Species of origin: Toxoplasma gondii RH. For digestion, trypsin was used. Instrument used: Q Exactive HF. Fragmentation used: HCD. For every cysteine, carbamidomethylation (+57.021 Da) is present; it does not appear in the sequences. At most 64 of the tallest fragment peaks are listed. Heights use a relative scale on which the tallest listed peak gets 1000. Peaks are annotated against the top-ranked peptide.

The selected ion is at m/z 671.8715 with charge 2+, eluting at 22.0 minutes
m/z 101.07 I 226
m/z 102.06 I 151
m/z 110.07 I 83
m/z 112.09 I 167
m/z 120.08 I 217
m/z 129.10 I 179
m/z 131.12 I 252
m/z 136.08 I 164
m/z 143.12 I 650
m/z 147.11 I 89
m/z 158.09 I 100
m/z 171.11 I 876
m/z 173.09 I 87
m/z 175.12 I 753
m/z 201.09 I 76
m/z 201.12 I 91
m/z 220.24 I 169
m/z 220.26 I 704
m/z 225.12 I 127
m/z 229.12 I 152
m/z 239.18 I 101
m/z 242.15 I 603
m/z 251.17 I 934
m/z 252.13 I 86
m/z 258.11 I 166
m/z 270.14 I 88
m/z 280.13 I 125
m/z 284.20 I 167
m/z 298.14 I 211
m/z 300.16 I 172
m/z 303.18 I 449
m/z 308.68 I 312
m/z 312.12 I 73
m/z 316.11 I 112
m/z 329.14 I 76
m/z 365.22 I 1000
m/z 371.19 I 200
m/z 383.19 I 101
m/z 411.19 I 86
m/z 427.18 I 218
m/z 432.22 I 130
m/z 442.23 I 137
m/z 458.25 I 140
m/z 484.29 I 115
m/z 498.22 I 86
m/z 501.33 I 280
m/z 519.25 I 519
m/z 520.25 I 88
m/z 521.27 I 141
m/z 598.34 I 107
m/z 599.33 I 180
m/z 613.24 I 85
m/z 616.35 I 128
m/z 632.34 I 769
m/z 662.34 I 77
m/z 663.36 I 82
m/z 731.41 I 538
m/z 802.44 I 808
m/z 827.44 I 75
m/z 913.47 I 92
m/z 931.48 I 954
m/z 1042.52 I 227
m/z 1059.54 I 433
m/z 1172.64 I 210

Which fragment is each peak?
mz,ion
931.48,y8
171.11,b2
802.44,y7
632.34,y5
175.12,y1
143.12,a2
242.15,internal LQ
731.41,y6
519.25,y4
303.18,y2
1059.54,y9
1042.52,y9-NH3
101.07,immonium Q
1172.64,y10
371.19,internal LQE
300.16,internal EAV
284.20,b3
112.09,immonium R-NH3
258.11,internal QE
102.06,immonium E
521.27,y9-H2O²⁺
442.23,internal LQEA
432.22,y3
158.09,y1-NH3
913.47,y8-H2O
201.12,internal LS
173.09,internal EA-CO
663.36,prec-NH3²⁺
201.09,internal EA
329.14,internal QEA

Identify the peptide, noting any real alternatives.
AVLQEAVLSEQR (confident)

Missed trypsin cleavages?
None present.

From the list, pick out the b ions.
b2 and b3.